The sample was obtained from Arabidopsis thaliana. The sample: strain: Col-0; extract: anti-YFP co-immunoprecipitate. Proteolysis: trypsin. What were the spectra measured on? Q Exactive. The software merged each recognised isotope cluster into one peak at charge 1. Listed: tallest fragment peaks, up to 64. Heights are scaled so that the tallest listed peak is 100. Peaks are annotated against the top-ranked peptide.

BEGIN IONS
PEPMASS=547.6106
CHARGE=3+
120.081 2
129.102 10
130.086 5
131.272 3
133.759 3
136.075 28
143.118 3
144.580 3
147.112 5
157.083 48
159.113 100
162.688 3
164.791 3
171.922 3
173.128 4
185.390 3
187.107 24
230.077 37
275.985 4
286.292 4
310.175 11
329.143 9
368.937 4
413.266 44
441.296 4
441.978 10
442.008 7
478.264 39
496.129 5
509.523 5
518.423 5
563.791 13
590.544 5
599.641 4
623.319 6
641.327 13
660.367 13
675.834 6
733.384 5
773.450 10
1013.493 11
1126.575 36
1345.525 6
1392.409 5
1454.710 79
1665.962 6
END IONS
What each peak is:
129.10 → y_1-H2O
130.09 → y_1-NH3
136.08 → Imm-Y
147.11 → y_1
159.11 → a_2
187.11 → b_2
230.08 → internal-DN
310.18 → y_2
329.14 → internal-VDN
478.26 → y_4
563.79 → y_9 2+
641.33 → y_5
1013.49 → y_8
1126.58 → y_9
1454.71 → y_12
Potential peptides:
- SVDNVLDEKYPAYK (very strong, 99%)
Formula: C74H113N17O25
Explained intensity: 64%
Cleavages seen: 7 of 13
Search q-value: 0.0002
Order taken from the database: S1-V2, D3-V5, D7-K9, P11-A12